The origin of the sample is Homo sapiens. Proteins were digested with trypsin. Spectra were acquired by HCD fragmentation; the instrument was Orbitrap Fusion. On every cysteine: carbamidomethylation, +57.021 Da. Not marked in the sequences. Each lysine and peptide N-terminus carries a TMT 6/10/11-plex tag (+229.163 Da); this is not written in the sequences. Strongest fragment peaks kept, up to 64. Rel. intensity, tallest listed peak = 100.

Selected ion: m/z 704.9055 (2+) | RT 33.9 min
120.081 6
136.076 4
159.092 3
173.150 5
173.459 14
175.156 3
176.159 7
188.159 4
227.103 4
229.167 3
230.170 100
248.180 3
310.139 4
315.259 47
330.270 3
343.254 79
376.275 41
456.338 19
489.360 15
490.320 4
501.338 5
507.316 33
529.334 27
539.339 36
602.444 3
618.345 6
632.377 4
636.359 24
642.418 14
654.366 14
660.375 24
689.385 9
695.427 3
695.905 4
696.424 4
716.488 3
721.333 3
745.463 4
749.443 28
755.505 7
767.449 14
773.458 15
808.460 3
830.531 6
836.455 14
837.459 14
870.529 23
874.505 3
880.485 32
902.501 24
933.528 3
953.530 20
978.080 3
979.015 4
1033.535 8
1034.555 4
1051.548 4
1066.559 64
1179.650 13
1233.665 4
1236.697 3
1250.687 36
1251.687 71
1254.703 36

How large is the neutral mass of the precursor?
1407.796 Da = 2 × (m/z − 1.00728).

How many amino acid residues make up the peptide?
It has 7 residues.

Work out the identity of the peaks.
230.170 -> whole tag, 343.254 -> b1, 1066.559 -> y6, 315.259 -> a1, 376.275 -> y1, 507.316 -> y2, 880.485 -> y5, 749.443 -> y4, 529.334 -> b2, 636.359 -> y3, 902.501 -> b5, 660.375 -> b3, 773.458 -> b4, 1033.535 -> b6, 618.345 -> y3-H2O, 501.338 -> a2, 632.377 -> a3, 695.905 -> precursor-H2O^2, 745.463 -> a4, 874.505 -> a5, 159.092 -> imm(W)

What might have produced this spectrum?
IWMLEMK (99%)

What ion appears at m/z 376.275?
Ion: y1. m/z: 376.275. Corresponds to the last residue (K), charge 1+.